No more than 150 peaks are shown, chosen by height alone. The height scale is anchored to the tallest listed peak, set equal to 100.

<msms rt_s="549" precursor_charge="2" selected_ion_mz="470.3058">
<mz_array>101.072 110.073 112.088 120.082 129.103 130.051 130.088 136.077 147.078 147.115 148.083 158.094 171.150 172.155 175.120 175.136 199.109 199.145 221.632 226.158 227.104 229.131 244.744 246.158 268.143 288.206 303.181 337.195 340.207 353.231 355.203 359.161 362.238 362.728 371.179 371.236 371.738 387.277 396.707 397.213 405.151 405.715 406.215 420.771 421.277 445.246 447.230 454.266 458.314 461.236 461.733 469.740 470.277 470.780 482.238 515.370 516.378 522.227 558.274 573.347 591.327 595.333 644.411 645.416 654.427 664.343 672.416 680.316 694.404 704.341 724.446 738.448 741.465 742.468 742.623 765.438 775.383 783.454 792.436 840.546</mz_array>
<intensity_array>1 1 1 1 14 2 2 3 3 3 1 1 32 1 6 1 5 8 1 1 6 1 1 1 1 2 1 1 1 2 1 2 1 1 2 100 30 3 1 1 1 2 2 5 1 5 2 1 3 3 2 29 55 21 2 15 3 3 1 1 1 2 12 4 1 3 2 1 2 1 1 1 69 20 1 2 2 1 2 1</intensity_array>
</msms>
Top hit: VVPEKVLR - near certain
Calculated mass: 938.5913 Da | Explained intensity: 62% | Bonds covered: 7 of 7 | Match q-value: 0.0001 | Protein: Type II secretion system protein E (DEACI_1506, A0A8S0VX44)
Fragment ions: y6 2+ 371.236; y6 741.465; a2 171.150; y6 2+ isotope 371.738; y6 isotope 742.468; y4 515.370; y5 644.411; b2 199.145; internal PE 227.104; y1 175.120; internal PE-CO 199.109; y7 2+ 420.771; y5 isotope 645.416; y4 isotope 516.378; y3 387.277; y2 288.206; internal PEK 355.203; a2 isotope 172.155; y6-NH3 724.446; y7 2+ isotope 421.277; internal VPEK 454.266; R-NH3 immonium 112.088; y1-NH3 158.094; y6-NH3 2+ 362.728

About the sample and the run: Sample species: Acididesulfobacillus acetoxydans. Sample conditions: strain: DSM 29876; material: cells; medium: anoxic basal medium with glycerol and yeast extract; time: mid-exponential phase; treatment: sulfate as electron acceptor (20 mM sulfate). Enzyme used for proteolysis: trypsin. Data were collected with HCD fragmentation on Orbitrap Exploris 480.